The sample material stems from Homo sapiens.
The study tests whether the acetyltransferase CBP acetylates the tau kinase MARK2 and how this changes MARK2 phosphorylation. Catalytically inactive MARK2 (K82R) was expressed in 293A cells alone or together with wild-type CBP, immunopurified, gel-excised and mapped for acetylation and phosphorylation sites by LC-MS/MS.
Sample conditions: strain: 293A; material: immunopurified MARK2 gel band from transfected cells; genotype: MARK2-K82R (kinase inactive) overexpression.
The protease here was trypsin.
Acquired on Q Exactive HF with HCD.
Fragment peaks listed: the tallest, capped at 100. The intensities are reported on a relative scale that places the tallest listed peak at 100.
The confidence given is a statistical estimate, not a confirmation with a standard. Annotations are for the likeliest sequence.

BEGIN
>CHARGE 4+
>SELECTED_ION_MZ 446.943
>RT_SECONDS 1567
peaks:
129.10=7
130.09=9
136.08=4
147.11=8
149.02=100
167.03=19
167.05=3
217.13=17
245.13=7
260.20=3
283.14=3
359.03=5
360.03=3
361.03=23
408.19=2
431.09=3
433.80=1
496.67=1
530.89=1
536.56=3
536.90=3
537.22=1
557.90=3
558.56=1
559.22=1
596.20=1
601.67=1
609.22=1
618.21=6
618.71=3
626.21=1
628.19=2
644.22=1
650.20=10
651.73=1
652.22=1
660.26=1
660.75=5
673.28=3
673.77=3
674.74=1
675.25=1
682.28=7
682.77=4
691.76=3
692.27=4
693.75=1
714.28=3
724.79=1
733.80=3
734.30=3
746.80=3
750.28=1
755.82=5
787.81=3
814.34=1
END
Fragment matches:
147.11 → y1
260.20 → y2
814.34 → y6
559.22 → y9 2+
714.28 → y11 2+
787.81 → y12 2+
129.10 → y1-H2O
130.09 → y1-NH3
136.08 → imm(Y)
Suggested sequence: IPFYM(ox)STDC(cam)ENLLK with a calcium ion in place of two protons (+37.947 Da) (unlocalised)
Posterior probability: 0.40
Competing matches: another sequence or form [0.60]